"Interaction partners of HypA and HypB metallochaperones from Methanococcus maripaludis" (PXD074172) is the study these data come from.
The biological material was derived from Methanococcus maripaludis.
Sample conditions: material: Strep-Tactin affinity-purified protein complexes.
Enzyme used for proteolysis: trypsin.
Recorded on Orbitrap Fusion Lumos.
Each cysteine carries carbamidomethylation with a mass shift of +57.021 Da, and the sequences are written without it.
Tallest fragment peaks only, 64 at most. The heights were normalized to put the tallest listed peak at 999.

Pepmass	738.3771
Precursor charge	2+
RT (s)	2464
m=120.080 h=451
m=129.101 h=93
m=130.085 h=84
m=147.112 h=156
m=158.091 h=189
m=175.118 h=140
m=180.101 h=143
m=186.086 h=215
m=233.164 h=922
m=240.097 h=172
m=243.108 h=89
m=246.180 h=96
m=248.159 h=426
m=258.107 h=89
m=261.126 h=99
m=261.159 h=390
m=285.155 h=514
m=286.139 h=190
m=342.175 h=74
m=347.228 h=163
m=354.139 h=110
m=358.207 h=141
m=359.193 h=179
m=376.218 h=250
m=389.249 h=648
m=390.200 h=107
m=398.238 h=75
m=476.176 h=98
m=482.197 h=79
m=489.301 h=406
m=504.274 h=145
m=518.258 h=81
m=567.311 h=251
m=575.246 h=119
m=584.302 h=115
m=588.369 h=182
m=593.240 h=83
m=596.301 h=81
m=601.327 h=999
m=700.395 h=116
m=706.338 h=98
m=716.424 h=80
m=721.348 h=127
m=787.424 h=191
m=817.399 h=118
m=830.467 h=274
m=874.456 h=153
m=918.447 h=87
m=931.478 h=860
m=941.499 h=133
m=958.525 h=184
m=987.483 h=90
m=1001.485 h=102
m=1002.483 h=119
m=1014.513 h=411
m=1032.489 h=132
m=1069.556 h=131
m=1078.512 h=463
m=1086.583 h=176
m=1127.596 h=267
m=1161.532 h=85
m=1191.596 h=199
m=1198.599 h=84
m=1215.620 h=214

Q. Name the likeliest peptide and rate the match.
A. NAVIM[+15.9949]GSSVPDTLR (99%)

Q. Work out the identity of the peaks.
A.
ion	m/z
y5	601.327
y9	931.478
y3	389.249
b3	285.155
y10	1078.512
y10-64	1014.513
y11-64	1127.596
b2	186.086
y11	1191.596
y7	787.424
a2	158.091
y8	874.456
y4	504.274
y1	175.118
y6	700.395
y5-17	584.302
y11^2	596.301
b4	398.238

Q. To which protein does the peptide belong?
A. Rhodanese-related sulfurtransferase (HNP87_001293, A0A7J9NJJ9), residues 170 to 183; it is shared, with other genes numbering 2.

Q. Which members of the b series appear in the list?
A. b2, b3 and b4.

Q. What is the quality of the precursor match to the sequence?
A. theoretical_mz=738.3798; error=-3.6 ppm.